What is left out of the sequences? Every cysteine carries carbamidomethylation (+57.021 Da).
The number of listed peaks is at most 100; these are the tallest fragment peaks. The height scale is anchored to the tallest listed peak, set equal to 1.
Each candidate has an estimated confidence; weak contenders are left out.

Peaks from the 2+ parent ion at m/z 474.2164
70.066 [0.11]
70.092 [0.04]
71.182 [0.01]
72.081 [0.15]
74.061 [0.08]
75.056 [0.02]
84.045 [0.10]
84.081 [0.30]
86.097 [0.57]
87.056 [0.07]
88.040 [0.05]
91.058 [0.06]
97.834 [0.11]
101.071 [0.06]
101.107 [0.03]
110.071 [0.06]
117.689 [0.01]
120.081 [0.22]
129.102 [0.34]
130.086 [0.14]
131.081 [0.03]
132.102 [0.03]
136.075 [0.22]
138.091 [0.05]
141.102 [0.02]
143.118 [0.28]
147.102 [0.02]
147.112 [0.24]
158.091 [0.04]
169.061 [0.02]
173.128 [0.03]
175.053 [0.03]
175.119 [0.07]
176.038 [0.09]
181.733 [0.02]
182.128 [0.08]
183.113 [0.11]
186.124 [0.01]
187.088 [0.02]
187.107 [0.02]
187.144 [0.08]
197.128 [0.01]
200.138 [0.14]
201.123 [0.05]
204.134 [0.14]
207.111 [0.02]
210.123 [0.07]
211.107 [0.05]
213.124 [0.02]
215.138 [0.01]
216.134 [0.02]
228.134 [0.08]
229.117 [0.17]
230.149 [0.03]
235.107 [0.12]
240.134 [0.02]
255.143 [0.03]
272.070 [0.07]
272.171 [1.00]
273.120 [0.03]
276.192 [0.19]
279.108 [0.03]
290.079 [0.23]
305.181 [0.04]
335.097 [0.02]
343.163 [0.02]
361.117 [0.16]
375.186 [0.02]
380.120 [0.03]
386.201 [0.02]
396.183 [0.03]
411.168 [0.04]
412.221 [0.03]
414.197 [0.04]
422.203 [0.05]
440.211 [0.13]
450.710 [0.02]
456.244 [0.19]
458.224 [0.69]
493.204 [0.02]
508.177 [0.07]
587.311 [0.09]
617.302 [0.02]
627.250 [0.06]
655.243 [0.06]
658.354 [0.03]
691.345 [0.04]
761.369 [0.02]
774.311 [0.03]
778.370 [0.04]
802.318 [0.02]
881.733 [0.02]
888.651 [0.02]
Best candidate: (+27.99)-M(+15.99)NALSDPR [0.90]
Formula: C37H62N12O15S | Monoisotopic mass: 946.4178 Da | Protein: RagB/SusD domain protein (Fjoh_0404, A5FMX2) | Protein positions: 289-296 | Taxon: Flavobacterium johnsoniae
Marked peaks:
* 175.12 = y1 +R
* 272.17 = y2 +P
* 587.31 = y5 +LSD
* 658.35 = y6 +A
* 176.04 = b1 +(+27.99)-M(+15.99)
* 290.08 = b2 +N
* 361.12 = b3 +A
* 158.09 = y1-NH3
* 255.14 = y2-NH3
* 272.07 = b2-H2O
* 386.20 = NALS internal
* 70.07 = immonium P
* 86.10 = immonium L/I
* 87.06 = immonium N
* 88.04 = immonium D

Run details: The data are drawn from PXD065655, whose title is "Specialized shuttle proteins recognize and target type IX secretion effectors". Sample: Flavobacterium johnsoniae. Sample conditions: strain: CJ1827 (streptomycin-resistant derivative of ATCC 17061); material: cell lysate; medium: Casitone Yeast Extract (CYE); extract: anti-GFP co-immunoprecipitation after DSSO cross-linking. The protease used was trypsin. Source instrument: Q Exactive Plus. Peaks come from MaxQuant's processed lists, in which most multiply charged fragments are given as 1+.